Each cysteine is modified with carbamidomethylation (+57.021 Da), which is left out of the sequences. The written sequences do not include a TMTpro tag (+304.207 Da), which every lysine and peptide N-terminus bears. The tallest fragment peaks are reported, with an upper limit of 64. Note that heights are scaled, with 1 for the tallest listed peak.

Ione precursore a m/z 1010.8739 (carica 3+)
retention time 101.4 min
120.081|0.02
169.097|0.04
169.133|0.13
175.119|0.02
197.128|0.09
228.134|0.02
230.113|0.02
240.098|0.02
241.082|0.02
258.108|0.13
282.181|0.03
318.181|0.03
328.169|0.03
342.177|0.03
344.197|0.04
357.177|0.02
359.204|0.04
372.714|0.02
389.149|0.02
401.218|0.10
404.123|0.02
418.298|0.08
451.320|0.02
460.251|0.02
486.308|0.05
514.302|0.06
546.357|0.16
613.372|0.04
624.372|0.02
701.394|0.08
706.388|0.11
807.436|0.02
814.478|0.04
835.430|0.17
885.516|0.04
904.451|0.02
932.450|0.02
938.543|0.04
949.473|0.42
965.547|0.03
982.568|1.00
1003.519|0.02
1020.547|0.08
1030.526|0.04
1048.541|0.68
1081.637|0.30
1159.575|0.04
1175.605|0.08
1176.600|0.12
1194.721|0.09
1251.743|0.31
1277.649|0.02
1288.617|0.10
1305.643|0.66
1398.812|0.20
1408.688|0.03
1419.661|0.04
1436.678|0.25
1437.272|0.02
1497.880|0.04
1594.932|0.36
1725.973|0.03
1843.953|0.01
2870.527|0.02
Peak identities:
175.119 → y1
359.204 → y3
460.251 → y4
701.394 → y6
814.478 → y7
885.516 → y8
982.568 → y9
1081.637 → y10
1194.721 → y11
1251.743 → y12
1398.812 → y13
1497.880 → y14
1594.932 → y15
1725.973 → y16
418.298 → b1
546.357 → b2
706.388 → b3
835.430 → b4
949.473 → b5
1048.541 → b6
1176.600 → b7
1305.643 → b8
1436.678 → b9
342.177 → y3-17
965.547 → y9-17
932.450 → b5-17
1030.526 → b6-18
1159.575 → b7-17
1288.617 → b8-17
1419.661 → b9-17
807.436 → a4
1020.547 → a6
1277.649 → a8
1408.688 → a9
169.097 → internal PA
169.133 → internal PV-28
197.128 → internal PV
228.134 → internal VQ
230.113 → internal QT
240.098 → internal QE-18
258.108 → internal QE
282.181 → internal PAI
318.181 → internal FGI
328.169 → internal MPV
344.197 → internal PVF
357.177 → internal VQE
389.149 → internal QEM
401.218 → internal PVFG
404.123 → internal CEN
514.302 → internal PVFGI
613.372 → internal PVFGIV
624.372 → internal PAIIQT
120.081 → imm(F)
Call: LQCENVQEMPVFGIVPAIIQTPSR
Match probability: 99%
Next best: none
Elemental formula: C128[13C]7H221N33[15N]2O39S2
Calculated monoisotopic mass: 3029.6003 Da
Precursor mass error: -0.1 ppm
Explained intensity: 95%
Bond coverage: 21 of 23
Protein match: ADAM metallopeptidase domain 9 (Adam9, A0ABK0LPS1)
Taxon: Rattus norvegicus
Neutral mass: 3029.600 Da
Residues the ladder does not order: I19-Q20, P22-S23

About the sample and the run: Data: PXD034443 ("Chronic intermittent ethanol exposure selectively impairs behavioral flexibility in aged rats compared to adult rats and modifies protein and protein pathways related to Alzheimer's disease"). Source species: Rattus norvegicus. Recorded for this sample: material: hippocampus; time: aged (70 weeks old at start); tmt mix: ethanol gavage and water gavage rats; fraction: 12. Proteolysis was carried out with trypsin. The experiment used Q Exactive HF as its mass spectrometer.